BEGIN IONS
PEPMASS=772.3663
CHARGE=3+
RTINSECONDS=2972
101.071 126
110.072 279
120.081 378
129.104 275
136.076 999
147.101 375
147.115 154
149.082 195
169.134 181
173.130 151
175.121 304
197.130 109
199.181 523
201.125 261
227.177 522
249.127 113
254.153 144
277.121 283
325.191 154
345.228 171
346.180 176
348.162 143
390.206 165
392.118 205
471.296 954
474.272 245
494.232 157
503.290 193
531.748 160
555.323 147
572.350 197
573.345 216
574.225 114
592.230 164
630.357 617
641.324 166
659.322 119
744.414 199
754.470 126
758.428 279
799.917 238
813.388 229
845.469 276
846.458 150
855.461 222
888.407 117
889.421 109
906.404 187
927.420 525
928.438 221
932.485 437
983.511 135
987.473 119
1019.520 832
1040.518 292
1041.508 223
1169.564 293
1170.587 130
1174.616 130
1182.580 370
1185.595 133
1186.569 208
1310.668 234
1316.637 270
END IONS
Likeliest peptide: SLM[+15.9949]EDIGGSVGAYSSSQGVEGIR
Chance of being right: 0.99
Not ruled out: none found
Calculated mass: 2314.0747 Da; Precursor mass error: +1.0 ppm; Explained intensity: 39%; Backbone bonds with an ion: 14 of 22; Protein match: Alanine aminotransferase, mitochondrial (ALT1, P52893); Protein positions: 209-231; Measured neutral mass: 2314.077 Da
Peak assignments:
- 175.121: y1
- 345.228: y3
- 474.272: y4
- 573.345: y5
- 630.357: y6
- 758.428: y7
- 845.469: y8
- 932.485: y9
- 1019.520: y10
- 1182.580: y11
- 201.125: b2
- 348.162: b3
- 592.230: b5
- 906.404: b9
- 555.323: y5-H2O
- 574.225: b5-H2O
- 641.324: b6-CH4SO
- 173.130: a2
- 392.118: internal-M[+15.9949]ED
- 101.071: immonium Q
- 136.076: immonium Y

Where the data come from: Organism: Saccharomyces cerevisiae. Sample details: material: mitochondria; genotype: wild type; method: Orbitrap Exploris 480, DDA positive mode. The peptides result from digestion with trypsin. Fragmentation type: HCD.